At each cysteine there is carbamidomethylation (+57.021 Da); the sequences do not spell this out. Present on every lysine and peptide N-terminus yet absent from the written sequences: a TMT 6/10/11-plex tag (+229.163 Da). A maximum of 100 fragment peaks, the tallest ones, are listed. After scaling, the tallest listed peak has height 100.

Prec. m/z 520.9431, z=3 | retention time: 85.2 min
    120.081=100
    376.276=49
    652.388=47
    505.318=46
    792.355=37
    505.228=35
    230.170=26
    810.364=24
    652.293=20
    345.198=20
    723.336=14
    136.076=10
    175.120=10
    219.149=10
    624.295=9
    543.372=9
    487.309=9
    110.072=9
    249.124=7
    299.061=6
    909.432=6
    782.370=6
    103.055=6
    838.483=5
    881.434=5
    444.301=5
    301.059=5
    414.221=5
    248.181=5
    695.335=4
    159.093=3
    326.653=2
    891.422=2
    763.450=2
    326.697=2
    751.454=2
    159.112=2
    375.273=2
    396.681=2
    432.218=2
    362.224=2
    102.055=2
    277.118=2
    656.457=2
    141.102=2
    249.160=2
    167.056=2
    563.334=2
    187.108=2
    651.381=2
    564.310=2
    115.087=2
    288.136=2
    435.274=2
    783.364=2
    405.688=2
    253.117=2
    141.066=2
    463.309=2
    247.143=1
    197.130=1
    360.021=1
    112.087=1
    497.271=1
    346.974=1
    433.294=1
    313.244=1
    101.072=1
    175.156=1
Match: N(+0.98)CFASVFEK
Match confidence: 99%
Other possibilities: none in contention
Theoretical neutral mass: 1559.8060 Da
Precursor mass error: +1.0 ppm
Matched intensity: 80%
Backbone bonds with an ion: 8 of 8
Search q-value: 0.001
Source protein: Actin-related protein 2/3 complex subunit 2 (Arpc2, Q9CVB6)
Observed mass: 1559.807 Da
Marked peaks: 120.081 is imm(F) | 376.276 is y1 | 652.388 is y3 | 505.318 is y2 | 792.355 is b5-H2O | 505.228 is b2 | 230.170 is intact tag | 810.364 is b5 | 652.293 is b3 | 345.198 is b1 | 723.336 is b4 | 219.149 is int(VF-CO) | 624.295 is a3 | 487.309 is y2-H2O | 249.124 is int(FE-CO) | 909.432 is b6 | 782.370 is a5 | 838.483 is y5 | 881.434 is a6 | 695.335 is a4 | 891.422 is b6-H2O | 326.697 is y3(2+) | 751.454 is y4 | 159.112 is int(SV-CO) | 102.055 is imm(E) | 277.118 is int(FE) | 187.108 is int(SV) | 247.143 is int(VF)

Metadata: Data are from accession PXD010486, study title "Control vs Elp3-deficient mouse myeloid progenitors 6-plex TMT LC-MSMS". The specimen is from Mus musculus. Recorded for this sample: material: bone marrow myeloid progenitor cells (Lineage- Sca1- Kit+); genotypes mixed: control (Elp3 floxed) and Elp3-deficient (Elp3 floxed vav-iCre), 3 each. The digest was prepared with trypsin. What were the spectra measured on? Q Exactive.